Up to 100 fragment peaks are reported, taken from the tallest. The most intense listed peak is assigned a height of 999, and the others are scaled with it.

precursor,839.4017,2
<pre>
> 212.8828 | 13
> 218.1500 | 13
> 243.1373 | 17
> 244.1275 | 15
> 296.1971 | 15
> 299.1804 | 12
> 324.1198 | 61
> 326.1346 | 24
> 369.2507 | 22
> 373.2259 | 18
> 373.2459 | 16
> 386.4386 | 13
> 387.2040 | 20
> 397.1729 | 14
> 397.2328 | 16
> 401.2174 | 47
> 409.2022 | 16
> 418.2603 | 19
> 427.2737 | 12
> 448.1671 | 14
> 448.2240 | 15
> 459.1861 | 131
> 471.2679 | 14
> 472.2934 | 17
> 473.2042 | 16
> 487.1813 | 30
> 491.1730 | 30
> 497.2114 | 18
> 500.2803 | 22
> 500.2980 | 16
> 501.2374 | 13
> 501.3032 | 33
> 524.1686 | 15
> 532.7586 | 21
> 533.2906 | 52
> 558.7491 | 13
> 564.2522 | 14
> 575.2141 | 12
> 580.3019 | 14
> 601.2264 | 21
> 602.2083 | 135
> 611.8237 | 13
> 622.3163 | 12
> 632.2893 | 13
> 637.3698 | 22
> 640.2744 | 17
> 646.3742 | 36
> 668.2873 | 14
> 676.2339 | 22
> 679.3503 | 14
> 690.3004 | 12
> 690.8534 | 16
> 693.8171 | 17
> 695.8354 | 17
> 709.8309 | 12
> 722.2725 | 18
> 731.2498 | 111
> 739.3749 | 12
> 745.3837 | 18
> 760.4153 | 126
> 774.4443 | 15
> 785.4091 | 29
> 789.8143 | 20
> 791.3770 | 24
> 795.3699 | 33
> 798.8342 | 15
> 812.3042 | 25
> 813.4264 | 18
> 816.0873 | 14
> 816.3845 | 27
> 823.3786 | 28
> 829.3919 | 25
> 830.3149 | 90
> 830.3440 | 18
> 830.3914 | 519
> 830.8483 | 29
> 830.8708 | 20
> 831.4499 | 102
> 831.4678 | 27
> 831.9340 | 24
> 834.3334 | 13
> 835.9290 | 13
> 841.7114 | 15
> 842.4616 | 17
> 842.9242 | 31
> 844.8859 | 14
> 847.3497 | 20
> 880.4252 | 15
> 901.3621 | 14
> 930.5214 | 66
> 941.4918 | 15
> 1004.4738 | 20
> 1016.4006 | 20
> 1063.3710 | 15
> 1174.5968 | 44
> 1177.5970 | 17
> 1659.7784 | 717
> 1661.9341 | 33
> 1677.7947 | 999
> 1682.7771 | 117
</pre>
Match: QPDYDEVANLN[Deamidated]SIAK - 95%
Modifications: deamidation on N11
Error: -0.3 ppm
Share of listed intensity explained: 51%
Bonds covered: 8 of 14
Order not shown by the fragments: Q1-Y4, D5-E6, S12-I13, A14-K15
Annotated peaks: 218.15 [y2] | 324.12 [b3-NH3] | 418.26 [y4] | 487.18 [b4-NH3] | 491.17 [internal-PDYD] | 533.29 [y5] | 601.23 [b5-H2O] | 602.21 [b5-NH3] | 646.37 [y6] | 731.25 [b6-NH3] | 760.42 [y7] | 830.31 [b7-NH3] | 830.39 [p-H2O^2] | 831.45 [y8] | 847.35 [b7] | 901.36 [b8-NH3] | 930.52 [y9] | 1174.60 [y11] | 1677.79 [p]

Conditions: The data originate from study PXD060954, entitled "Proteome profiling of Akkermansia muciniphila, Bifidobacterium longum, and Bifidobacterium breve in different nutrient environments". Sample species: Akkermansia muciniphila ATCC BAA-835. Conditions of this sample: strain: ATCC BAA-835; treatment: monoculture; medium: BHI base medium; material: cell pellet; time: 24 h. Enzyme used for proteolysis: trypsin. Spectra were acquired on timsTOF Pro.